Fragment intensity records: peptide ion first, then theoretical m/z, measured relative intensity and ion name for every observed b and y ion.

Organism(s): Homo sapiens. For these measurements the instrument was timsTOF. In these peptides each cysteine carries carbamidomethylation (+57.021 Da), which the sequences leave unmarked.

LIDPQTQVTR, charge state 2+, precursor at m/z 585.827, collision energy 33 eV
    m/z 342.20: 72 <b3>
    m/z 375.24: 40 <y3>
    m/z 604.34: 72 <y5>
    m/z 668.36: 40 <b6>
    m/z 732.40: 43 <y6>
    m/z 829.45: 100 <y7>
    m/z 944.48: 52 <y8>
    m/z 1057.56: 29 <y9>

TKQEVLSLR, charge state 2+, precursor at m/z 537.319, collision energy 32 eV
    m/z 230.15: 68 <b2>
    m/z 358.21: 48 <b3>
    m/z 375.24: 48 <y3>
    m/z 487.25: 43 <b4>
    m/z 488.32: 39 <y4>
    m/z 586.32: 23 <b5>
    m/z 587.39: 41 <y5>
    m/z 716.43: 100 <y6>
    m/z 786.44: 19 <b7>
    m/z 844.49: 67 <y7>

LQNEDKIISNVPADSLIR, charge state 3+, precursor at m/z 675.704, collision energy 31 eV
    m/z 242.15: 21 <b2>
    m/z 364.68: 36 <b6^2>
    m/z 386.22: 85 <y7^2>
    m/z 401.29: 16 <y3>
    m/z 421.22: 32 <b7^2>
    m/z 488.32: 29 <y4>
    m/z 578.30: 42 <b10^2>
    m/z 600.26: 42 <b5>
    m/z 603.35: 19 <y5>
    m/z 627.84: 28 <b11^2>
    m/z 674.38: 12 <y6>
    m/z 676.36: 14 <b12^2>
    m/z 728.36: 20 <b6>
    m/z 770.94: 26 <y14^2>
    m/z 771.44: 100 <y7>
    m/z 841.44: 29 <b7>
    m/z 870.50: 19 <y8>
    m/z 892.48: 13 <y16^2>
    m/z 954.53: 14 <b8>
    m/z 956.51: 18 <y17^2>
    m/z 984.55: 12 <y9>
    m/z 1071.58: 3 <y10>
    m/z 1155.60: 15 <b10>
    m/z 1254.67: 4 <b11>

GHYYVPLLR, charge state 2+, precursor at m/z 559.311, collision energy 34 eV
    m/z 195.09: 23 <b2>
    m/z 358.15: 79 <b3>
    m/z 498.34: 56 <y4>
    m/z 521.21: 100 <b4>
    m/z 597.41: 79 <y5>
    m/z 620.28: 35 <b5>
    m/z 760.47: 81 <y6>
    m/z 923.53: 71 <y7>

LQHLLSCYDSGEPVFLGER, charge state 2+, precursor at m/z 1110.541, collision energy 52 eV
    m/z 379.21: 48 <b3>
    m/z 474.27: 74 <y4>
    m/z 492.29: 100 <b4>
    m/z 605.38: 64 <b5>
    m/z 621.34: 58 <y5>
    m/z 692.41: 60 <b6>
    m/z 817.46: 54 <y7>
    m/z 852.44: 77 <b7>
    m/z 1090.55: 35 <y10>
    m/z 1205.58: 49 <y11>
    m/z 1368.64: 20 <y12>
    m/z 1403.63: 50 <b12>

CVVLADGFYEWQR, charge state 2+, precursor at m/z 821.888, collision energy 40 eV
    m/z 260.11: 76 <b2>
    m/z 359.17: 62 <b3>
    m/z 472.26: 100 <b4>
    m/z 489.26: 52 <y3>
    m/z 543.30: 68 <b5>
    m/z 618.30: 64 <y4>
    m/z 928.43: 36 <y6>
    m/z 985.45: 49 <y7>
    m/z 1100.48: 41 <y8>
    m/z 1171.52: 70 <y9>
    m/z 1284.60: 29 <y10>
    m/z 1383.67: 30 <y11>